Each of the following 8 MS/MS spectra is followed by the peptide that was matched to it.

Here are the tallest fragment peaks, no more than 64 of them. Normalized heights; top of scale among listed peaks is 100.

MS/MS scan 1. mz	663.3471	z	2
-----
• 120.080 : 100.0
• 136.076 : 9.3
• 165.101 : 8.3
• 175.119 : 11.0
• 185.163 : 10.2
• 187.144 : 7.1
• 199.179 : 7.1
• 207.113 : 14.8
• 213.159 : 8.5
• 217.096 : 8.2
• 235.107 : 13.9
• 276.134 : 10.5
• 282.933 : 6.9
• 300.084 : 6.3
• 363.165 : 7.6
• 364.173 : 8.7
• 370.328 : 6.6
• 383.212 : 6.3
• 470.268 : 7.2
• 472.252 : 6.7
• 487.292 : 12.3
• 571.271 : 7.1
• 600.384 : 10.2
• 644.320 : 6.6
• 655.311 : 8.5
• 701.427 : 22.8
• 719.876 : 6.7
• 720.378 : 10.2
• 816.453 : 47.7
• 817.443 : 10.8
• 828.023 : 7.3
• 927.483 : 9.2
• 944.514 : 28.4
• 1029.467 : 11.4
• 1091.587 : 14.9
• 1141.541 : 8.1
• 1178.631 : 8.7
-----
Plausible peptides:
- FSFQDTIQAIR | high, 99%
Formula: C60H92N16O18 | Explained intensity: 66% | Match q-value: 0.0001
Ion assignments:
-----
• 120.080 : 100.0 <imm(F)>
• 136.076 : 9.3 <?>
• 165.101 : 8.3 <?>
• 175.119 : 11.0 <y1+>
• 185.163 : 10.2 <?>
• 187.144 : 7.1 <?>
• 199.179 : 7.1 <?>
• 207.113 : 14.8 <a2+>
• 213.159 : 8.5 <?>
• 217.096 : 8.2 <b2-H2O+>
• 235.107 : 13.9 <b2+>
• 276.134 : 10.5 <internal FQ>
• 282.933 : 6.9 <?>
• 300.084 : 6.3 <?>
• 363.165 : 7.6 <internal SFQ>
• 364.173 : 8.7 <?>
• 370.328 : 6.6 <?>
• 383.212 : 6.3 <?>
• 470.268 : 7.2 <y4-NH3+>
• 472.252 : 6.7 <?>
• 487.292 : 12.3 <y4+>
• 571.271 : 7.1 <?>
• 600.384 : 10.2 <y5+>
• 644.320 : 6.6 <?>
• 655.311 : 8.5 <?>
• 701.427 : 22.8 <y6+>
• 719.876 : 6.7 <?>
• 720.378 : 10.2 <?>
• 816.453 : 47.7 <y7+>
• 817.443 : 10.8 <?>
• 828.023 : 7.3 <?>
• 927.483 : 9.2 <y8-NH3+>
• 944.514 : 28.4 <y8+>
• 1029.467 : 11.4 <?>
• 1091.587 : 14.9 <y9+>
• 1141.541 : 8.1 <?>
• 1178.631 : 8.7 <y10+>
-----

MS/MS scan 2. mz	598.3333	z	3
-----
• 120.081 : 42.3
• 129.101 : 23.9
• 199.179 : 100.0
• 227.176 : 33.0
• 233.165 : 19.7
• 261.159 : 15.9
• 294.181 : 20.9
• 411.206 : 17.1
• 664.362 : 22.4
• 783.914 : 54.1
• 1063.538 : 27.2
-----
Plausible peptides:
- LLFLDKNGDLLQEFK | fairly high, 90%
Formula: C84H133N19O24 | Explained intensity: 95% | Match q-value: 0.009
Ion assignments:
-----
• 120.081 : 42.3 <imm(F)>
• 129.101 : 23.9 <y1-H2O+>
• 199.179 : 100.0 <a2+>
• 227.176 : 33.0 <b2+>
• 233.165 : 19.7 <internal LF-CO>
• 261.159 : 15.9 <internal LF>
• 294.181 : 20.9 <y2+>
• 411.206 : 17.1 <?>
• 664.362 : 22.4 <y5+>
• 783.914 : 54.1 <y13++>
• 1063.538 : 27.2 <y9+>
-----

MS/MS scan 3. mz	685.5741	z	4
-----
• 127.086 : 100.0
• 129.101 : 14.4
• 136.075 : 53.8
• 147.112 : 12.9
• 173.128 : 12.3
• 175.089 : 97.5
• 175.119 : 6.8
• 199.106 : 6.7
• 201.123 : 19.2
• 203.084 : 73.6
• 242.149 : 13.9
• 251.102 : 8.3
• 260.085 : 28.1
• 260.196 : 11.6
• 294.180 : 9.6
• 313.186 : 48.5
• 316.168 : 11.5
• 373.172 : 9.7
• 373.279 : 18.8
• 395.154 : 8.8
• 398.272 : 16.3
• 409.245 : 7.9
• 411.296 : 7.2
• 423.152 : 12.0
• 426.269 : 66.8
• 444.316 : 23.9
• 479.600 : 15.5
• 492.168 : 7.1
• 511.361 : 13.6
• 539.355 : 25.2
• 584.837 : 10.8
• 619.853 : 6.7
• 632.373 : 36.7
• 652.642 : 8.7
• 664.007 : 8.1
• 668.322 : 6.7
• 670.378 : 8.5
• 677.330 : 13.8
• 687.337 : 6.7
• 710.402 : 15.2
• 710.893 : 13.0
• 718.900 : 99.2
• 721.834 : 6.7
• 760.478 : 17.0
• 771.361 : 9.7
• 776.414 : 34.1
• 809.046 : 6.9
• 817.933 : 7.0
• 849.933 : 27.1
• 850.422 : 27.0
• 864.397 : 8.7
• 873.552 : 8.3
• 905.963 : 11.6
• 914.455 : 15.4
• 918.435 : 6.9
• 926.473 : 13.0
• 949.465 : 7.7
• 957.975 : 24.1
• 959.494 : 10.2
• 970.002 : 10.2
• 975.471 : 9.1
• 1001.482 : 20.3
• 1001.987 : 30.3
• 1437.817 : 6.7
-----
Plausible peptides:
- AMLSGDYSSEM[+15.9949]DPTNNHIKPLQFK | high, 99%
Formula: C118H183N31O40S2 | Explained intensity: 58% | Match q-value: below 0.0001
Ion assignments:
-----
• 127.086 : 100.0 <?>
• 129.101 : 14.4 <y1-H2O+>
• 136.075 : 53.8 <imm(Y)>
• 147.112 : 12.9 <y1+>
• 173.128 : 12.3 <internal LS-CO>
• 175.089 : 97.5 <a2+>
• 175.119 : 6.8 <?>
• 199.106 : 6.7 <internal PT>
• 201.123 : 19.2 <internal LS>
• 203.084 : 73.6 <b2+>
• 242.149 : 13.9 <internal LQ>
• 251.102 : 8.3 <internal YS>
• 260.085 : 28.1 <internal SGD>
• 260.196 : 11.6 <?>
• 294.180 : 9.6 <y2+>
• 313.186 : 48.5 <?>
• 316.168 : 11.5 <b3+>
• 373.172 : 9.7 <internal LSGD>
• 373.279 : 18.8 <?>
• 395.154 : 8.8 <?>
• 398.272 : 16.3 <?>
• 409.245 : 7.9 <?>
• 411.296 : 7.2 <?>
• 423.152 : 12.0 <internal SGDY>
• 426.269 : 66.8 <?>
• 444.316 : 23.9 <?>
• 479.600 : 15.5 <y12+++>
• 492.168 : 7.1 <?>
• 511.361 : 13.6 <?>
• 539.355 : 25.2 <?>
• 584.837 : 10.8 <?>
• 619.853 : 6.7 <y10++>
• 632.373 : 36.7 <y5+>
• 652.642 : 8.7 <?>
• 664.007 : 8.1 <?>
• 668.322 : 6.7 <?>
• 670.378 : 8.5 <y11++>
• 677.330 : 13.8 <internal PTNNHI>
• 687.337 : 6.7 <?>
• 710.402 : 15.2 <?>
• 710.893 : 13.0 <?>
• 718.900 : 99.2 <y12++>
• 721.834 : 6.7 <?>
• 760.478 : 17.0 <y6+>
• 771.361 : 9.7 <?>
• 776.414 : 34.1 <y13++>
• 809.046 : 6.9 <?>
• 817.933 : 7.0 <y14-CH4SO++>
• 849.933 : 27.1 <y14++>
• 850.422 : 27.0 <?>
• 864.397 : 8.7 <?>
• 873.552 : 8.3 <y7+>
• 905.963 : 11.6 <?>
• 914.455 : 15.4 <y15++>
• 918.435 : 6.9 <?>
• 926.473 : 13.0 <?>
• 949.465 : 7.7 <y16-NH3++>
• 957.975 : 24.1 <y16++>
• 959.494 : 10.2 <?>
• 970.002 : 10.2 <?>
• 975.471 : 9.1 <?>
• 1001.482 : 20.3 <y17++>
• 1001.987 : 30.3 <y17++ isotope>
• 1437.817 : 6.7 <?>
-----

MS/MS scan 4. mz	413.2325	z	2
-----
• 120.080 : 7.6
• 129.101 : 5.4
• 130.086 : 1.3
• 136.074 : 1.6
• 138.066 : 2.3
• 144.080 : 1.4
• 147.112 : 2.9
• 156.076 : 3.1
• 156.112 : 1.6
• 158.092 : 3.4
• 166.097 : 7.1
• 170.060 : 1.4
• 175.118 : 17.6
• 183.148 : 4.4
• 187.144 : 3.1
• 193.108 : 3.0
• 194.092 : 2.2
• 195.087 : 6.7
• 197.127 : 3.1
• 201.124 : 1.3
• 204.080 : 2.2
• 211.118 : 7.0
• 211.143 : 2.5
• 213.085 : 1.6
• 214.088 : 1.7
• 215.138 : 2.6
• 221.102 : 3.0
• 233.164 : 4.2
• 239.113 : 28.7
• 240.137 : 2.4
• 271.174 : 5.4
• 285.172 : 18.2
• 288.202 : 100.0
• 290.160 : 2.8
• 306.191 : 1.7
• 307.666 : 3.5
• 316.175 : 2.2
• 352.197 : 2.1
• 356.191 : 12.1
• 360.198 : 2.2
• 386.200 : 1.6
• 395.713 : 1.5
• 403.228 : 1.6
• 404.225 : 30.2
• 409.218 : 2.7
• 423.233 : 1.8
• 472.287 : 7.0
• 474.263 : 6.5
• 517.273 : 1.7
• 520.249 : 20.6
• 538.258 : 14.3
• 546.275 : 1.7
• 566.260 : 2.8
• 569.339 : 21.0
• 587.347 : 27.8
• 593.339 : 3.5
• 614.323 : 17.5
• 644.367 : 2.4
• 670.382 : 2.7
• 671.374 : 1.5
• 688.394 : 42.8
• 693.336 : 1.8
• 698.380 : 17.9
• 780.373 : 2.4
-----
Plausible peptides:
- HTIADLR | high, 99%
Formula: C35H60N12O11 | Explained intensity: 70% | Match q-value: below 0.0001
Ion assignments:
-----
• 120.080 : 7.6 <?>
• 129.101 : 5.4 <?>
• 130.086 : 1.3 <?>
• 136.074 : 1.6 <?>
• 138.066 : 2.3 <?>
• 144.080 : 1.4 <?>
• 147.112 : 2.9 <?>
• 156.076 : 3.1 <?>
• 156.112 : 1.6 <?>
• 158.092 : 3.4 <y1-NH3+>
• 166.097 : 7.1 <?>
• 170.060 : 1.4 <?>
• 175.118 : 17.6 <y1+>
• 183.148 : 4.4 <?>
• 187.144 : 3.1 <internal TI-CO>
• 193.108 : 3.0 <?>
• 194.092 : 2.2 <?>
• 195.087 : 6.7 <?>
• 197.127 : 3.1 <internal TI-H2O>
• 201.124 : 1.3 <?>
• 204.080 : 2.2 <?>
• 211.118 : 7.0 <a2+>
• 211.143 : 2.5 <?>
• 213.085 : 1.6 <?>
• 214.088 : 1.7 <?>
• 215.138 : 2.6 <internal TI>
• 221.102 : 3.0 <b2-H2O+>
• 233.164 : 4.2 <?>
• 239.113 : 28.7 <b2+>
• 240.137 : 2.4 <?>
• 271.174 : 5.4 <y2-NH3+>
• 285.172 : 18.2 <y5-H2O++>
• 288.202 : 100.0 <y2+>
• 290.160 : 2.8 <?>
• 306.191 : 1.7 <?>
• 307.666 : 3.5 <?>
• 316.175 : 2.2 <?>
• 352.197 : 2.1 <b3+>
• 356.191 : 12.1 <?>
• 360.198 : 2.2 <?>
• 386.200 : 1.6 <y3-NH3+>
• 395.713 : 1.5 <?>
• 403.228 : 1.6 <y3+>
• 404.225 : 30.2 <p-H2O++>
• 409.218 : 2.7 <?>
• 423.233 : 1.8 <b4+>
• 472.287 : 7.0 <?>
• 474.263 : 6.5 <y4+>
• 517.273 : 1.7 <?>
• 520.249 : 20.6 <b5-H2O+>
• 538.258 : 14.3 <b5+>
• 546.275 : 1.7 <?>
• 566.260 : 2.8 <?>
• 569.339 : 21.0 <y5-H2O+>
• 587.347 : 27.8 <y5+>
• 593.339 : 3.5 <?>
• 614.323 : 17.5 <?>
• 644.367 : 2.4 <?>
• 670.382 : 2.7 <y6-H2O+>
• 671.374 : 1.5 <y6-NH3+>
• 688.394 : 42.8 <y6+>
• 693.336 : 1.8 <?>
• 698.380 : 17.9 <?>
• 780.373 : 2.4 <?>
-----

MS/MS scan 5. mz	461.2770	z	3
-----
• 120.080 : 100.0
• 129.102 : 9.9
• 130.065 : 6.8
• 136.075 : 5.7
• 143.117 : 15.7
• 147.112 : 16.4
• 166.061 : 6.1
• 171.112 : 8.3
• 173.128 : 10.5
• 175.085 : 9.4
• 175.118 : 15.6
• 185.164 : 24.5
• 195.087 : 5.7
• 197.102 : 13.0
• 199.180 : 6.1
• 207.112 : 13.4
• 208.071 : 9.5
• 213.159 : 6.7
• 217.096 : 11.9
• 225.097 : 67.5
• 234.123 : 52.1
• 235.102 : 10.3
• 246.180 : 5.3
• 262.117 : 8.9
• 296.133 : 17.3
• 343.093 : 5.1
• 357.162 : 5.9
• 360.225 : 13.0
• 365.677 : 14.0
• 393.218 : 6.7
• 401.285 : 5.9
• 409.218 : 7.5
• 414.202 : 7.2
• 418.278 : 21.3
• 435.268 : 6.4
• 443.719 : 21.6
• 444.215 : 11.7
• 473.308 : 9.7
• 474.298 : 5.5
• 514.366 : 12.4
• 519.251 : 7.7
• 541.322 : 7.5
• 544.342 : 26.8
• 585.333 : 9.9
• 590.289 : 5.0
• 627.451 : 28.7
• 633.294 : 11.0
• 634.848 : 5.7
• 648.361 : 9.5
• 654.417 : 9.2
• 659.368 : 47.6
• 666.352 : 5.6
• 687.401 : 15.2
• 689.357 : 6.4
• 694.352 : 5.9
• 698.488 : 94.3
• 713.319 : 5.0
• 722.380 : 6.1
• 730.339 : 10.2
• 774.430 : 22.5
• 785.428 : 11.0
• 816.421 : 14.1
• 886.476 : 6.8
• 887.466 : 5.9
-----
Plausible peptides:
- LVAVITHTTSAIR | fairly high, 90%
Formula: C61H108N18O18 | Explained intensity: 9% | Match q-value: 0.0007
Ion assignments:
-----
• 120.080 : 100.0 <?>
• 129.102 : 9.9 <?>
• 130.065 : 6.8 <?>
• 136.075 : 5.7 <?>
• 143.117 : 15.7 <?>
• 147.112 : 16.4 <?>
• 166.061 : 6.1 <?>
• 171.112 : 8.3 <?>
• 173.128 : 10.5 <?>
• 175.085 : 9.4 <?>
• 175.118 : 15.6 <y1+>
• 185.164 : 24.5 <a2+>
• 195.087 : 5.7 <?>
• 197.102 : 13.0 <?>
• 199.180 : 6.1 <?>
• 207.112 : 13.4 <?>
• 208.071 : 9.5 <?>
• 213.159 : 6.7 <b2+>
• 217.096 : 11.9 <?>
• 225.097 : 67.5 <?>
• 234.123 : 52.1 <?>
• 235.102 : 10.3 <?>
• 246.180 : 5.3 <?>
• 262.117 : 8.9 <?>
• 296.133 : 17.3 <?>
• 343.093 : 5.1 <?>
• 357.162 : 5.9 <?>
• 360.225 : 13.0 <?>
• 365.677 : 14.0 <?>
• 393.218 : 6.7 <y7++>
• 401.285 : 5.9 <?>
• 409.218 : 7.5 <?>
• 414.202 : 7.2 <?>
• 418.278 : 21.3 <?>
• 435.268 : 6.4 <?>
• 443.719 : 21.6 <?>
• 444.215 : 11.7 <?>
• 473.308 : 9.7 <?>
• 474.298 : 5.5 <?>
• 514.366 : 12.4 <?>
• 519.251 : 7.7 <?>
• 541.322 : 7.5 <?>
• 544.342 : 26.8 <?>
• 585.333 : 9.9 <y11++>
• 590.289 : 5.0 <?>
• 627.451 : 28.7 <?>
• 633.294 : 11.0 <?>
• 634.848 : 5.7 <?>
• 648.361 : 9.5 <y6+>
• 654.417 : 9.2 <?>
• 659.368 : 47.6 <?>
• 666.352 : 5.6 <?>
• 687.401 : 15.2 <?>
• 689.357 : 6.4 <?>
• 694.352 : 5.9 <?>
• 698.488 : 94.3 <?>
• 713.319 : 5.0 <?>
• 722.380 : 6.1 <?>
• 730.339 : 10.2 <?>
• 774.430 : 22.5 <?>
• 785.428 : 11.0 <y7+>
• 816.421 : 14.1 <?>
• 886.476 : 6.8 <y8+>
• 887.466 : 5.9 <?>
-----

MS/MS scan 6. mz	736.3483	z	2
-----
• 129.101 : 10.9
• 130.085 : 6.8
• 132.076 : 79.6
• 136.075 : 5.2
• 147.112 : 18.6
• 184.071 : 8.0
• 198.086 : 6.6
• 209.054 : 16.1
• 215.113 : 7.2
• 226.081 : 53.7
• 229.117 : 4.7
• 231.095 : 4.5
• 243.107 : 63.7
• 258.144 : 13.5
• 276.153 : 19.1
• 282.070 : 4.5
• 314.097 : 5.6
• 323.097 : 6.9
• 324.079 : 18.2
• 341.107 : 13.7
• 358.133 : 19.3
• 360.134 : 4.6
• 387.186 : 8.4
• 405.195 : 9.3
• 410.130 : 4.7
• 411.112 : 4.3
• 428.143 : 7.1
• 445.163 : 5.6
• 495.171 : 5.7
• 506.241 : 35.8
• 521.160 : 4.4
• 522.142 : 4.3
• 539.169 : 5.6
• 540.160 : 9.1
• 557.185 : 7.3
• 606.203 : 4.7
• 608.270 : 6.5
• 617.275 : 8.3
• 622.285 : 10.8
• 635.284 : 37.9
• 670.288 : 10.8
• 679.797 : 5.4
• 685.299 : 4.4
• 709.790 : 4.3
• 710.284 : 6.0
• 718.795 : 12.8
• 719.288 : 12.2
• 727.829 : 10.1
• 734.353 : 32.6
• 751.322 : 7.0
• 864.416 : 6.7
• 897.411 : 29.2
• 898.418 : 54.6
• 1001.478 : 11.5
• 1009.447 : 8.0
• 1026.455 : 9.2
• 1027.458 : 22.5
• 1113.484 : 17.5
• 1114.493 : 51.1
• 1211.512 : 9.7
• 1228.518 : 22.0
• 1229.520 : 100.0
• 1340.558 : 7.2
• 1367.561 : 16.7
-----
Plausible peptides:
- LDNQHLESEC[+57.0215]VK | fairly high, 90%
Formula: C60H98N18O23S | Explained intensity: 9% | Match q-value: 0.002
Ion assignments:
-----
• 129.101 : 10.9 <y1-H2O+>
• 130.085 : 6.8 <y1-NH3+>
• 132.076 : 79.6 <?>
• 136.075 : 5.2 <?>
• 147.112 : 18.6 <y1+>
• 184.071 : 8.0 <?>
• 198.086 : 6.6 <?>
• 209.054 : 16.1 <?>
• 215.113 : 7.2 <?>
• 226.081 : 53.7 <?>
• 229.117 : 4.7 <b2+>
• 231.095 : 4.5 <?>
• 243.107 : 63.7 <?>
• 258.144 : 13.5 <?>
• 276.153 : 19.1 <?>
• 282.070 : 4.5 <?>
• 314.097 : 5.6 <?>
• 323.097 : 6.9 <?>
• 324.079 : 18.2 <?>
• 341.107 : 13.7 <?>
• 358.133 : 19.3 <?>
• 360.134 : 4.6 <?>
• 387.186 : 8.4 <?>
• 405.195 : 9.3 <?>
• 410.130 : 4.7 <?>
• 411.112 : 4.3 <?>
• 428.143 : 7.1 <?>
• 445.163 : 5.6 <?>
• 495.171 : 5.7 <?>
• 506.241 : 35.8 <?>
• 521.160 : 4.4 <?>
• 522.142 : 4.3 <?>
• 539.169 : 5.6 <?>
• 540.160 : 9.1 <?>
• 557.185 : 7.3 <?>
• 606.203 : 4.7 <?>
• 608.270 : 6.5 <b5+>
• 617.275 : 8.3 <?>
• 622.285 : 10.8 <y5+>
• 635.284 : 37.9 <?>
• 670.288 : 10.8 <?>
• 679.797 : 5.4 <y11++>
• 685.299 : 4.4 <?>
• 709.790 : 4.3 <?>
• 710.284 : 6.0 <?>
• 718.795 : 12.8 <?>
• 719.288 : 12.2 <?>
• 727.829 : 10.1 <p-NH3++>
• 734.353 : 32.6 <?>
• 751.322 : 7.0 <y6+>
• 864.416 : 6.7 <y7+>
• 897.411 : 29.2 <?>
• 898.418 : 54.6 <?>
• 1001.478 : 11.5 <y8+>
• 1009.447 : 8.0 <?>
• 1026.455 : 9.2 <?>
• 1027.458 : 22.5 <?>
• 1113.484 : 17.5 <?>
• 1114.493 : 51.1 <?>
• 1211.512 : 9.7 <?>
• 1228.518 : 22.0 <?>
• 1229.520 : 100.0 <?>
• 1340.558 : 7.2 <?>
• 1367.561 : 16.7 <?>
-----

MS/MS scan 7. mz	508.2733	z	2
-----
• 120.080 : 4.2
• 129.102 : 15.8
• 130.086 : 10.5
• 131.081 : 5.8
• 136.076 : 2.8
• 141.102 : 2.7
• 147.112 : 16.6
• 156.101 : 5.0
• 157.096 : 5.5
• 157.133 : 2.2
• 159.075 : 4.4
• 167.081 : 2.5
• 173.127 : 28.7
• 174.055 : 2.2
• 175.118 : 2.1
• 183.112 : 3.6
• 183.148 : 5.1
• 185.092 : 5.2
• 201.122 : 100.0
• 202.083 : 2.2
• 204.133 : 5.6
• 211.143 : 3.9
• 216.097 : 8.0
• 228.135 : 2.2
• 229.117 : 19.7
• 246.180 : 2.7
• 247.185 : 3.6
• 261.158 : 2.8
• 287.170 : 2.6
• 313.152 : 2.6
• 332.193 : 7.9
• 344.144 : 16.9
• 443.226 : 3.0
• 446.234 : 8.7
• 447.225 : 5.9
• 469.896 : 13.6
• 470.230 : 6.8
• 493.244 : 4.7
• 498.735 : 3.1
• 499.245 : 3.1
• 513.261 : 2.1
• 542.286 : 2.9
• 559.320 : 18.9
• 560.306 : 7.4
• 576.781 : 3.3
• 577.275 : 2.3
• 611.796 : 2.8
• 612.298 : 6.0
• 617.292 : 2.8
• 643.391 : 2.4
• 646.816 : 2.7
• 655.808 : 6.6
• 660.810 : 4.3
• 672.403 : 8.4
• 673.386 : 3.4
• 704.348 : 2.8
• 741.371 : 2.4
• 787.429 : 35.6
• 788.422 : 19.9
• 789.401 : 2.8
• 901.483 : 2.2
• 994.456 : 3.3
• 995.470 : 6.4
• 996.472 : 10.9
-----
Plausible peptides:
- DIDIINGAGK | high, 99%
Formula: C43H74N12O16 | Explained intensity: 53% | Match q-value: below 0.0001
Ion assignments:
-----
• 120.080 : 4.2 <?>
• 129.102 : 15.8 <y1-H2O+>
• 130.086 : 10.5 <y1-NH3+>
• 131.081 : 5.8 <?>
• 136.076 : 2.8 <?>
• 141.102 : 2.7 <?>
• 147.112 : 16.6 <y1+>
• 156.101 : 5.0 <?>
• 157.096 : 5.5 <?>
• 157.133 : 2.2 <?>
• 159.075 : 4.4 <?>
• 167.081 : 2.5 <?>
• 173.127 : 28.7 <?>
• 174.055 : 2.2 <?>
• 175.118 : 2.1 <?>
• 183.112 : 3.6 <?>
• 183.148 : 5.1 <?>
• 185.092 : 5.2 <?>
• 201.122 : 100.0 <a2+>
• 202.083 : 2.2 <?>
• 204.133 : 5.6 <y2+>
• 211.143 : 3.9 <?>
• 216.097 : 8.0 <?>
• 228.135 : 2.2 <internal IN>
• 229.117 : 19.7 <b2+>
• 246.180 : 2.7 <?>
• 247.185 : 3.6 <?>
• 261.158 : 2.8 <?>
• 287.170 : 2.6 <?>
• 313.152 : 2.6 <?>
• 332.193 : 7.9 <y4+>
• 344.144 : 16.9 <b3+>
• 443.226 : 3.0 <?>
• 446.234 : 8.7 <y5+>
• 447.225 : 5.9 <?>
• 469.896 : 13.6 <?>
• 470.230 : 6.8 <?>
• 493.244 : 4.7 <?>
• 498.735 : 3.1 <?>
• 499.245 : 3.1 <?>
• 513.261 : 2.1 <?>
• 542.286 : 2.9 <y6-NH3+>
• 559.320 : 18.9 <y6+>
• 560.306 : 7.4 <?>
• 576.781 : 3.3 <?>
• 577.275 : 2.3 <?>
• 611.796 : 2.8 <?>
• 612.298 : 6.0 <?>
• 617.292 : 2.8 <?>
• 643.391 : 2.4 <?>
• 646.816 : 2.7 <?>
• 655.808 : 6.6 <?>
• 660.810 : 4.3 <?>
• 672.403 : 8.4 <y7+>
• 673.386 : 3.4 <?>
• 704.348 : 2.8 <?>
• 741.371 : 2.4 <b7+>
• 787.429 : 35.6 <y8+>
• 788.422 : 19.9 <?>
• 789.401 : 2.8 <?>
• 901.483 : 2.2 <?>
• 994.456 : 3.3 <?>
• 995.470 : 6.4 <?>
• 996.472 : 10.9 <?>
-----

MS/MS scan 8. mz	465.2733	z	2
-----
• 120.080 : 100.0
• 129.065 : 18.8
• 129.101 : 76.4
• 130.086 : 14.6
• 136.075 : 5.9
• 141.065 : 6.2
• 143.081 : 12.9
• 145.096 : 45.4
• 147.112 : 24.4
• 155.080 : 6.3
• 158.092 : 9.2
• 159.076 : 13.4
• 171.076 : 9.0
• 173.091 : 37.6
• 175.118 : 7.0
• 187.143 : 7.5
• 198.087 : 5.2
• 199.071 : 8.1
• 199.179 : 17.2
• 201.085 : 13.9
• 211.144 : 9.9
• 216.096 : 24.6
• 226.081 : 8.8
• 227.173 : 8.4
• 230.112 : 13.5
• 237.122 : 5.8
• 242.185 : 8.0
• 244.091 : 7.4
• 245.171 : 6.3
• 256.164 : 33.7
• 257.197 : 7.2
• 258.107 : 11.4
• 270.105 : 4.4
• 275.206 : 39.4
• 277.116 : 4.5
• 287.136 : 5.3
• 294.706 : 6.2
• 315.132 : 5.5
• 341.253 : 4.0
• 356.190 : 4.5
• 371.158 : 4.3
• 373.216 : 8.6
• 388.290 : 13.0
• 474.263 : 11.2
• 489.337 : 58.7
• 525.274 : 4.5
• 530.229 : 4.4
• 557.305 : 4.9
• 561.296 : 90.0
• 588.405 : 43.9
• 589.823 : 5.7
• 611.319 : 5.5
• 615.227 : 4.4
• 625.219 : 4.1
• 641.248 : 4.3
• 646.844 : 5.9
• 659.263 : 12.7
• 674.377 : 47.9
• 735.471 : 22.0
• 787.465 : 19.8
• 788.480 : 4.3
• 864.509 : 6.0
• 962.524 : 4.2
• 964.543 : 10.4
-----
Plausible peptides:
- AALLSTPTR | high, 99%
Formula: C40H72N12O13 | Explained intensity: 23% | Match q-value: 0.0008
Ion assignments:
-----
• 120.080 : 100.0 <?>
• 129.065 : 18.8 <?>
• 129.101 : 76.4 <?>
• 130.086 : 14.6 <?>
• 136.075 : 5.9 <?>
• 141.065 : 6.2 <?>
• 143.081 : 12.9 <b2+>
• 145.096 : 45.4 <?>
• 147.112 : 24.4 <?>
• 155.080 : 6.3 <?>
• 158.092 : 9.2 <y1-NH3+>
• 159.076 : 13.4 <?>
• 171.076 : 9.0 <?>
• 173.091 : 37.6 <?>
• 175.118 : 7.0 <y1+>
• 187.143 : 7.5 <?>
• 198.087 : 5.2 <?>
• 199.071 : 8.1 <?>
• 199.179 : 17.2 <?>
• 201.085 : 13.9 <?>
• 211.144 : 9.9 <?>
• 216.096 : 24.6 <?>
• 226.081 : 8.8 <?>
• 227.173 : 8.4 <?>
• 230.112 : 13.5 <?>
• 237.122 : 5.8 <?>
• 242.185 : 8.0 <?>
• 244.091 : 7.4 <?>
• 245.171 : 6.3 <?>
• 256.164 : 33.7 <b3+>
• 257.197 : 7.2 <?>
• 258.107 : 11.4 <?>
• 270.105 : 4.4 <?>
• 275.206 : 39.4 <?>
• 277.116 : 4.5 <?>
• 287.136 : 5.3 <?>
• 294.706 : 6.2 <?>
• 315.132 : 5.5 <?>
• 341.253 : 4.0 <?>
• 356.190 : 4.5 <y3-NH3+>
• 371.158 : 4.3 <?>
• 373.216 : 8.6 <y3+>
• 388.290 : 13.0 <?>
• 474.263 : 11.2 <y4+>
• 489.337 : 58.7 <?>
• 525.274 : 4.5 <?>
• 530.229 : 4.4 <?>
• 557.305 : 4.9 <?>
• 561.296 : 90.0 <y5+>
• 588.405 : 43.9 <?>
• 589.823 : 5.7 <?>
• 611.319 : 5.5 <?>
• 615.227 : 4.4 <?>
• 625.219 : 4.1 <?>
• 641.248 : 4.3 <?>
• 646.844 : 5.9 <?>
• 659.263 : 12.7 <?>
• 674.377 : 47.9 <y6+>
• 735.471 : 22.0 <?>
• 787.465 : 19.8 <y7+>
• 788.480 : 4.3 <?>
• 864.509 : 6.0 <?>
• 962.524 : 4.2 <?>
• 964.543 : 10.4 <?>
-----

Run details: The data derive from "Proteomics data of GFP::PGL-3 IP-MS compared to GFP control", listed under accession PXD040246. Sample species: Caenorhabditis elegans. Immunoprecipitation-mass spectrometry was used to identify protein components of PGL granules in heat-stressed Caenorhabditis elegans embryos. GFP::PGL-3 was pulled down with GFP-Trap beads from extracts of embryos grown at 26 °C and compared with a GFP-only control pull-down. The sample: material: embryos; treatment: heat stress (26 °C); extract: GFP-Trap immunoprecipitation. The protease used was trypsin. Fragmentation by HCD; spectra measured on Orbitrap Exploris 480.